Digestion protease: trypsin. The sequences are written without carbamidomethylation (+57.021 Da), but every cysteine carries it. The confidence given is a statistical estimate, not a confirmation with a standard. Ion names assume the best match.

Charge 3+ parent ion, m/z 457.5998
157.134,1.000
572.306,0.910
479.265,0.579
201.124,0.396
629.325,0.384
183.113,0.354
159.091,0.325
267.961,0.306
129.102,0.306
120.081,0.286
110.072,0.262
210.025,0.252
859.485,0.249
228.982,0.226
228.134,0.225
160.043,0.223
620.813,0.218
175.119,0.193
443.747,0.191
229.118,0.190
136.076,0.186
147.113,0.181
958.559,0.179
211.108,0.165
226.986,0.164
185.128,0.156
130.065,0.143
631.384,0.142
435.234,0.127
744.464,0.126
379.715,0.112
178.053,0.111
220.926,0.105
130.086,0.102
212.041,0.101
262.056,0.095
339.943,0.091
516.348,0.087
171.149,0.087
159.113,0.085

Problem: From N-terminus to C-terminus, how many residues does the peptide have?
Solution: 12 residues in total.

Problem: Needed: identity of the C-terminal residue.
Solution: Lysine [K].

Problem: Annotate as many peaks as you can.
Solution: [(129.102, "y1-H2O"), (130.086, "y1-NH3"), (147.113, "y1"), (157.134, "a2"), (185.128, "b2"), (516.348, "y4"), (631.384, "y5"), (744.464, "y6"), (859.485, "y7"), (958.559, "y8")]

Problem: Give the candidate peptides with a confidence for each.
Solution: AIEVVDLDQKIK
ID confidence: 99%

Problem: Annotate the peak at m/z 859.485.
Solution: m/z 859.485 is due to y7, that is, the last 7 residues (DLDQKIK), charge 1+.

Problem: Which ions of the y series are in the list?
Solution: y1, y4, y5, y6, y7 and y8.